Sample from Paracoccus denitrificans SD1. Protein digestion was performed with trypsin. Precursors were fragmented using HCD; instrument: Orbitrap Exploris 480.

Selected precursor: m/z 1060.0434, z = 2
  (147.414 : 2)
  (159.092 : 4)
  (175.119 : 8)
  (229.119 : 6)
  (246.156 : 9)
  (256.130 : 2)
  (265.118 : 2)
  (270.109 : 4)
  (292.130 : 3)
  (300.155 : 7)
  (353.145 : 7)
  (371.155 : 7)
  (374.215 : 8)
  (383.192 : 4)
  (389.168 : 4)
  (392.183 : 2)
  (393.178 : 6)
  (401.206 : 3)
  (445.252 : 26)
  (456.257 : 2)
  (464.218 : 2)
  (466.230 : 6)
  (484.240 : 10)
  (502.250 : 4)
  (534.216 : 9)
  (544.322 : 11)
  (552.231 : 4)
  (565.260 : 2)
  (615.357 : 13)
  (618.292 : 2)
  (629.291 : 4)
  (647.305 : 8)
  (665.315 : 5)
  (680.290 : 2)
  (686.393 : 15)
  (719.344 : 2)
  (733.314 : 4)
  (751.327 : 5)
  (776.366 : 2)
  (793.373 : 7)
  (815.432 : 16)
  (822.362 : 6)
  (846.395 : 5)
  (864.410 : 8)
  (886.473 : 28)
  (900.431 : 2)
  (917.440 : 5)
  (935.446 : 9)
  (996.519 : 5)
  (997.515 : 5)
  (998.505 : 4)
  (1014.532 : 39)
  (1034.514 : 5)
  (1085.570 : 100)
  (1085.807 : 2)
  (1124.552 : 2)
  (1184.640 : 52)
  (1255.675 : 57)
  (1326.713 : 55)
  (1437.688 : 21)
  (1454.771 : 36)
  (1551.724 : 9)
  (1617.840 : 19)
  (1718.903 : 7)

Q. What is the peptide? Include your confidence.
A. IDATTYQAAVAQAEAAVAQAR, almost certain

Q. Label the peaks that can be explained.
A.
ion	m/z
y1	175.119
y2	246.156
y3	374.215
y4	445.252
y5	544.322
y6	615.357
y7	686.393
y8	815.432
y9	886.473
y10	1014.532
y11	1085.570
y12	1184.640
y13	1255.675
y14	1326.713
y15	1454.771
y16	1617.840
b2	229.119
b3	300.155
b4	401.206
b5	502.250
b6	665.315
b7	793.373
b8	864.410
b9	935.446
b10	1034.514
y10-H2O	996.519
y10-NH3	997.515
b4-H2O	383.192
b5-H2O	484.240
b6-H2O	647.305
b8-H2O	846.395
b9-H2O	917.440
internal TY	265.118
internal YQ	292.130
internal DATT	389.168
internal TYQ	393.178
internal TYQA	464.218

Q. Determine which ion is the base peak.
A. m/z 1085.570 = y11; the last 11 residues (AQAEAAVAQAR), charge 1+.

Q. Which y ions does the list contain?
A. y1, y2, y3, y4, y5, y6, y7, y8, y9, y10, y11, y12, y13, y14, y15 and y16.